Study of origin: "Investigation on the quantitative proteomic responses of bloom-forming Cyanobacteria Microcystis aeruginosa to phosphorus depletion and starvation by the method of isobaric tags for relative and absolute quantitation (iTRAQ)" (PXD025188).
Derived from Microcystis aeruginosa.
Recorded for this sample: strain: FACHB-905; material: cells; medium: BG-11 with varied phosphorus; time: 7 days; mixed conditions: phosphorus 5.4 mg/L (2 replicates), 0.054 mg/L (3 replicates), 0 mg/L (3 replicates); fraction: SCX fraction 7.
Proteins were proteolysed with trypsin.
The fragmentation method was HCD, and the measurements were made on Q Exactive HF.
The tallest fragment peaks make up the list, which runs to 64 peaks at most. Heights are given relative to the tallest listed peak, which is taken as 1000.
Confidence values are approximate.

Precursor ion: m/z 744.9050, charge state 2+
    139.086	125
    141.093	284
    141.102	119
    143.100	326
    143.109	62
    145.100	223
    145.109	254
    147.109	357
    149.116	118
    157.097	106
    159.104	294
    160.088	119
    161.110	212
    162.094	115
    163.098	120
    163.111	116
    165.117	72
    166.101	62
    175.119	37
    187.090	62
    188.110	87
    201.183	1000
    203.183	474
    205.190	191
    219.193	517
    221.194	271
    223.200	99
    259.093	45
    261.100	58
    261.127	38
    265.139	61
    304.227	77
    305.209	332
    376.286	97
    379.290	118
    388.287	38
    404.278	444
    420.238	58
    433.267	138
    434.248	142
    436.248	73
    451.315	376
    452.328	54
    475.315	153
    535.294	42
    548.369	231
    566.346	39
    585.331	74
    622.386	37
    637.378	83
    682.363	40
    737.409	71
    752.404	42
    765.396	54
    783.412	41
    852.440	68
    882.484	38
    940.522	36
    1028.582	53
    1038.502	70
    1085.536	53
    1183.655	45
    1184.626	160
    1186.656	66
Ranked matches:
* (itraq8)-VAFDDADK(itraq8) 0.99
Molecular formula: C52[13C]14H105N15[15N]2O21 | Monoisotopic mass: 1487.8081 Da | Error: -8.5 ppm | Matched intensity: 20% | Backbone bonds with an ion: 7 of 7 | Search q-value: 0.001 | Observed mass: 1487.795 Da
Marked peaks:
    139.086	125 "?"
    141.093	284 "?"
    141.102	119 "?"
    143.100	326 "?"
    143.109	62 "?"
    145.100	223 "?"
    145.109	254 "?"
    147.109	357 "?"
    149.116	118 "?"
    157.097	106 "?"
    159.104	294 "?"
    160.088	119 "?"
    161.110	212 "?"
    162.094	115 "?"
    163.098	120 "?"
    163.111	116 "?"
    165.117	72 "?"
    166.101	62 "?"
    175.119	37 "?"
    187.090	62 "?"
    188.110	87 "?"
    201.183	1000 "?"
    203.183	474 "?"
    205.190	191 "?"
    219.193	517 "?"
    221.194	271 "?"
    223.200	99 "?"
    259.093	45 "?"
    261.100	58 "?"
    261.127	38 "?"
    265.139	61 "?"
    304.227	77 "?"
    305.209	332 "tag ion"
    376.286	97 "a1"
    379.290	118 "?"
    388.287	38 "?"
    404.278	444 "b1"
    420.238	58 "?"
    433.267	138 "?"
    434.248	142 "?"
    436.248	73 "?"
    451.315	376 "y1"
    452.328	54 "?"
    475.315	153 "b2"
    535.294	42 "?"
    548.369	231 "?"
    566.346	39 "y2"
    585.331	74 "?"
    622.386	37 "b3"
    637.378	83 "y3"
    682.363	40 "?"
    737.409	71 "b4"
    752.404	42 "y4"
    765.396	54 "?"
    783.412	41 "?"
    852.440	68 "b5"
    882.484	38 "?"
    940.522	36 "?"
    1028.582	53 "?"
    1038.502	70 "b7"
    1085.536	53 "y7"
    1183.655	45 "?"
    1184.626	160 "?"
    1186.656	66 "?"